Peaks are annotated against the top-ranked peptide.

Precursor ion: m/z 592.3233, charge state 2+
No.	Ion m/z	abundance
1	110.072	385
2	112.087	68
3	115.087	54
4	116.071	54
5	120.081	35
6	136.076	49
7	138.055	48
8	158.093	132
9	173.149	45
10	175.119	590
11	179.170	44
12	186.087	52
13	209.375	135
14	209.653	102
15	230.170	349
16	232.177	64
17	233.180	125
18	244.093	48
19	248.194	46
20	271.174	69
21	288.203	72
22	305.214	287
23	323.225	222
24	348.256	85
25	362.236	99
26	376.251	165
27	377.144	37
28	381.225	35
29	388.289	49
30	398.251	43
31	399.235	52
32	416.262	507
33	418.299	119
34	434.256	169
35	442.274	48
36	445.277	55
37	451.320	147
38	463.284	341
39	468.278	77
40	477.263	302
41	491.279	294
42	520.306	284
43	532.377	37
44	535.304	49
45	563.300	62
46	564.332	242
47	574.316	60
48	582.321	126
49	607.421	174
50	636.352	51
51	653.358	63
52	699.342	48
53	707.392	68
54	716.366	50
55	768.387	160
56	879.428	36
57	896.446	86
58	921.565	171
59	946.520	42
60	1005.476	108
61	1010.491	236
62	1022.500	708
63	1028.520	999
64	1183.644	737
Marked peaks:
mz,ion
175.119,y1 +R
288.203,y2 +I
416.262,y3 +Q
716.366,y6 +NAD
468.278,b1 +[TMTpro]-Y
582.321,b2 +N
653.358,b3 +A
768.387,b4 +D
896.446,b5 +Q
158.093,y1-NH3
271.174,y2-NH3
398.251,y3-H2O
399.235,y3-NH3
699.342,y6-NH3
1183.644,precursor
112.087,imm R-NH3
136.076,imm Y
305.214,intact tag
ID: [TMTpro]-YNADQIR, firm
Formula: C45[13C]7H83N13[15N]2O16; Calculated mass: 1182.6318 Da; Precursor mass error: +0.2 ppm; Share of listed intensity explained: 31%; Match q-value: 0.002; Protein match: Ubiquitin-protein ligase E3A (UBE3A, Q05086); Organism: Homo sapiens; Neutral mass: 1182.632 Da

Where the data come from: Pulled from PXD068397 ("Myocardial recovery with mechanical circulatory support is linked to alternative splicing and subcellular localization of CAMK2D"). The sample is from Homo sapiens. The protease here was trypsin. Analysis was carried out on Q Exactive HF-X. Multiply charged fragments may be listed at their singly charged m/z, since the data were charge-deconvoluted.